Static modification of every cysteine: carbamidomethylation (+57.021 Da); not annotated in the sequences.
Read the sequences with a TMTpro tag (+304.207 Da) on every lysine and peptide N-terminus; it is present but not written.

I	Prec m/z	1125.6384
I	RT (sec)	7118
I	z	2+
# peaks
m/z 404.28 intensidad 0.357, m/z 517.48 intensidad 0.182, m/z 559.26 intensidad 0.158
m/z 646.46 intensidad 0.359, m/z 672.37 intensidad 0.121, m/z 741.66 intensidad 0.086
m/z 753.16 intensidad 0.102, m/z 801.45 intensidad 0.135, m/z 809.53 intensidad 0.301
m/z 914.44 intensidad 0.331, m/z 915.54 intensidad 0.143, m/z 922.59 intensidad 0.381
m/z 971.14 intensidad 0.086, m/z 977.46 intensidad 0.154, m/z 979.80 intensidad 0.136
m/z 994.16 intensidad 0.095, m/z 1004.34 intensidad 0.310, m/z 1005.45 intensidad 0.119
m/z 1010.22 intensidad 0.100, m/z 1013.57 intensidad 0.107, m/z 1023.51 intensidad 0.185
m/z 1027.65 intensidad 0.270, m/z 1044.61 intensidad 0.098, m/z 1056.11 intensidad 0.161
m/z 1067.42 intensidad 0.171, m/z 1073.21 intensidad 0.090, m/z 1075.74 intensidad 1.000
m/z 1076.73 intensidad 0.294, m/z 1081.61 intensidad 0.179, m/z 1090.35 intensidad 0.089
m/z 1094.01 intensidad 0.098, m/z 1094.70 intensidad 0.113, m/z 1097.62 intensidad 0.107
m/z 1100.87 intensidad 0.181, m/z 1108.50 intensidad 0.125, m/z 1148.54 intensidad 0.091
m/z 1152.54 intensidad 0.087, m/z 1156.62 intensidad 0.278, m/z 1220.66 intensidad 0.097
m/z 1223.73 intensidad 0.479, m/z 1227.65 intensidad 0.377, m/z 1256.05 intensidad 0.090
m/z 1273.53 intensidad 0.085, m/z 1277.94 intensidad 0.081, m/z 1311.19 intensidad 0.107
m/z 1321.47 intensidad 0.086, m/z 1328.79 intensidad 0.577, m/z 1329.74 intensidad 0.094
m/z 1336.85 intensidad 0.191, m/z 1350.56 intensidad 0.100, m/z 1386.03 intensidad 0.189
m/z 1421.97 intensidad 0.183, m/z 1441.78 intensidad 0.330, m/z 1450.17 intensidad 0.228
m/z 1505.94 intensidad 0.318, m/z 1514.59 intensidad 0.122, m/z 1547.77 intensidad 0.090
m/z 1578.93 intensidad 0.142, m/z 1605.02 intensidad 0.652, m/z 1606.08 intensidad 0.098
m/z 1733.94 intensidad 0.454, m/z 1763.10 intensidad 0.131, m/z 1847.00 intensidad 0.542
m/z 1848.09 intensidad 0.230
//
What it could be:
- VLEYLTAEILELAGNAAR (0.99)
Chemical formula: C95[13C]7H169N23[15N]2O31
Explained intensity: 57%
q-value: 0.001
Stretches of unproven order: G14-R18
Marked peaks: b1+ (404.28), b2+ (517.48), y6+ (559.26), b3+ (646.46), y7+ (672.37), y8+ (801.45), b4+ (809.53), y9+ (914.44), y9+ iso1 (915.54), b5+ (922.59), b6+ (1023.51), y10+ (1027.65), b7+ (1094.70), y11+ (1156.62), b8+ (1223.73), y12+ (1227.65), y13+ (1328.79), y13+ iso1 (1329.74), b9+ (1336.85), y14+ (1441.78), b11+ (1578.93), y15+ (1605.02), y15+ iso1 (1606.08), y16+ (1733.94), b13+ (1763.10), y17+ (1847.00), y17+ iso1 (1848.09)

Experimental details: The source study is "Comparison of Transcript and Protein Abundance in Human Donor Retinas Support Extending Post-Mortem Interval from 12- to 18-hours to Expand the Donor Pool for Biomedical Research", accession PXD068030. Sample from Homo sapiens. Recorded for this sample: material: retina (macular punch inferior to fovea); mixed in multiplex: post-mortem interval 12 h and 18 h, 7 donors; fraction: high pH fraction 40% acetonitrile. The digestion used trypsin. Spectra from Orbitrap Eclipse, fragmentation method CID. Fragment m/z values are accurate only to about 0.5.